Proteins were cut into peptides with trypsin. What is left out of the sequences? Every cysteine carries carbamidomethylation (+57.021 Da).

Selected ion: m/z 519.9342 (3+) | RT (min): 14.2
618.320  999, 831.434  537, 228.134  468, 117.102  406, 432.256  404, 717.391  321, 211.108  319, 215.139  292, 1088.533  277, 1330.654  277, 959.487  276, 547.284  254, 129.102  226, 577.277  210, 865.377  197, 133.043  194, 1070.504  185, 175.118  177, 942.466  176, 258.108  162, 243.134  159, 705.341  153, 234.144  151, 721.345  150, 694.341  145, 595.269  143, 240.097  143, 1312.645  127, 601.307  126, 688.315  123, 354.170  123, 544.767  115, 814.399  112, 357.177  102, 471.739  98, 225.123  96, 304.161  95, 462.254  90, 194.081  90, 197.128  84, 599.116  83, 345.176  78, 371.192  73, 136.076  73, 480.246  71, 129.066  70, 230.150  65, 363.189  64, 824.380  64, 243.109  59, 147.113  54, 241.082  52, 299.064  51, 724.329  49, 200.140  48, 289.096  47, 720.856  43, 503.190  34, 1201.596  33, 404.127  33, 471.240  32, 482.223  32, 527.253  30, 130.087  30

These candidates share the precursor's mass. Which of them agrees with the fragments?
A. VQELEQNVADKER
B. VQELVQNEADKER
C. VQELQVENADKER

The answer is A. Per candidate, the matched b and y ions number 15 for A, 12 for B and 12 for C.

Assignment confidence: 99%
Matched peaks:
- y5, 618.320
- y7, 831.434
- b2, 228.134
- y3, 432.256
- y6, 717.391
- b2-NH3, 211.108
- internal-EL-CO, 215.139
- y9, 1088.533
- y11, 1330.654
- y8, 959.487
- y4, 547.284
- y1, 175.118
- y8-NH3, 942.466
- internal-QE, 258.108
- internal-EL, 243.134
- y12-NH3 2+, 721.345
- internal-QE-H2O, 240.097
- y11-H2O, 1312.645
- y10 2+, 601.307
- y9 2+, 544.767
- y7-NH3, 814.399
- b3, 357.177
- y8-NH3 2+, 471.739
- internal-EL-H2O, 225.123
- y2, 304.161
- internal-QEL, 371.192
- y8 2+, 480.246
- b7-NH3, 824.380
- internal-QN, 243.109
- a2, 200.140
- y12-H2O 2+, 720.856
- y8-H2O 2+, 471.240
Probably co-isolated: TKYDSVCQDVESK [z=3] - y1 147.113, b2 230.150, y2 234.144, y3 363.189, y4 462.254, b5 595.269, b6 694.341, y6 705.341